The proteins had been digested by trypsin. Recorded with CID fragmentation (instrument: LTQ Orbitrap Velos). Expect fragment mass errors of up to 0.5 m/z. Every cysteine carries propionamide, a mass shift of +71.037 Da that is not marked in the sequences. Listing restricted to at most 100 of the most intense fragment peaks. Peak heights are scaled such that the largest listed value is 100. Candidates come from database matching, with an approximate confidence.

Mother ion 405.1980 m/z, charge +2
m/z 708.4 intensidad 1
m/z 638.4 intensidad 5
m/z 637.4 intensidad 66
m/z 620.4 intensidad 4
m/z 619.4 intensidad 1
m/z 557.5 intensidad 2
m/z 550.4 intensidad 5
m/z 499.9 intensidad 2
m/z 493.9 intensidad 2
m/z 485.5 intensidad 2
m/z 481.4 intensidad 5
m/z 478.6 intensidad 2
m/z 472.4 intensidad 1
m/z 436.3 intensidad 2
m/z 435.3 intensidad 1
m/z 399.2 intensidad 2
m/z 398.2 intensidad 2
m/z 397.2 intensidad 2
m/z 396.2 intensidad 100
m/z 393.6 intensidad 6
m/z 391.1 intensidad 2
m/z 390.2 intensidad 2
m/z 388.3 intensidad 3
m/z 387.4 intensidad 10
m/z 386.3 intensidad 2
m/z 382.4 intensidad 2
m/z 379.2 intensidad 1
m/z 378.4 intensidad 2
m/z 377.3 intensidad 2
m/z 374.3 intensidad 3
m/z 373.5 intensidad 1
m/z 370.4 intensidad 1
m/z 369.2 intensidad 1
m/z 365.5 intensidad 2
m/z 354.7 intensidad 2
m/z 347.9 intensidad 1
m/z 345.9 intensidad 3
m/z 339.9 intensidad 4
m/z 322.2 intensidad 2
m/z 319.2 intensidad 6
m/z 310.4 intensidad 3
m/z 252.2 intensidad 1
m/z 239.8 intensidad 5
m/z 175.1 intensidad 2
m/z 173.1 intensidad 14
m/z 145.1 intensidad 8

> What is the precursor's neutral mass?
In daltons, 808.381, from (m/z − 1.00728) × 2.

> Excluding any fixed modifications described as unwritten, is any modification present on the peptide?
Modifications to report: none.

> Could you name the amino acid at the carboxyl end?
Arginine, written R.

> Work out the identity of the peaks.
ion	m/z
a(2)	145.1
b(2)	173.1
y(1)	175.1
y(5)²⁺	319.2
y(2)	322.2
y(6)²⁺	354.7
b(4)	374.3
precursor-H2O²⁺	396.2
y(3)	436.3
y(4)	550.4
y(5)-NH3	620.4
y(5)	637.4
y(5) 13C	638.4

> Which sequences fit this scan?
1. TASNNFR (almost certain)

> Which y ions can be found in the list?
y1, y2, y3, y4, y5 and y6.